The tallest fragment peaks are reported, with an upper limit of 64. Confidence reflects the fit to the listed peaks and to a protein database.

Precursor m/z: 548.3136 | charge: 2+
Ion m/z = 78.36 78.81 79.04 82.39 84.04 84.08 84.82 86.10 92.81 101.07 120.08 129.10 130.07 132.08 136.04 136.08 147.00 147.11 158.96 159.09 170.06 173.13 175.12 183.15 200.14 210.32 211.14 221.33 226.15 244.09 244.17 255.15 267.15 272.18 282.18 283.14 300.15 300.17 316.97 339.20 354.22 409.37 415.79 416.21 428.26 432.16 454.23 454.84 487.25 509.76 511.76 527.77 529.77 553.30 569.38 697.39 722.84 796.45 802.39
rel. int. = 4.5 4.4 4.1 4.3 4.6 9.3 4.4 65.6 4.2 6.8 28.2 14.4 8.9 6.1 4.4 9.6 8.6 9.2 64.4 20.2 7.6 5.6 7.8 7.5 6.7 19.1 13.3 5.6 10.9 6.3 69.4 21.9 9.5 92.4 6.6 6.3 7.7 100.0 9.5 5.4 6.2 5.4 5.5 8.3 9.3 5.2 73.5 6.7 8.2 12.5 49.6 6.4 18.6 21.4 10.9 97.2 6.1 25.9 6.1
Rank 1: WLVPLAGDPK
Estimated confidence: firm, 99%
Modifications: none
Calculated monoisotopic mass: 1094.6124 Da
Share of listed intensity explained: 59%
Backbone bonds with an ion: 6 of 9
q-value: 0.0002
Taxon: Nitrososphaera viennensis
Measured neutral mass: 1094.613 Da
Fragment assignments: Imm-K-NH3 = 84.08, Imm-L/I = 86.10, y1-H2O = 129.10, y1 = 147.11, Imm-W = 159.09, PL-CO internal = 183.15, PL internal = 211.14, y2-H2O = 226.15, AGD internal = 244.09, y2 = 244.17, a2 = 272.18, PLA internal = 282.18, b2 = 300.17, PLAG internal = 339.20, y4 = 416.21, PLAGD internal = 454.23, y5 = 487.25, y7 = 697.39, y8 = 796.45

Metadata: The sample material stems from Nitrososphaera viennensis EN76. Enzyme: trypsin. Analysis was carried out on Q Exactive HF. Note that fragments of known charge are reported as if singly charged.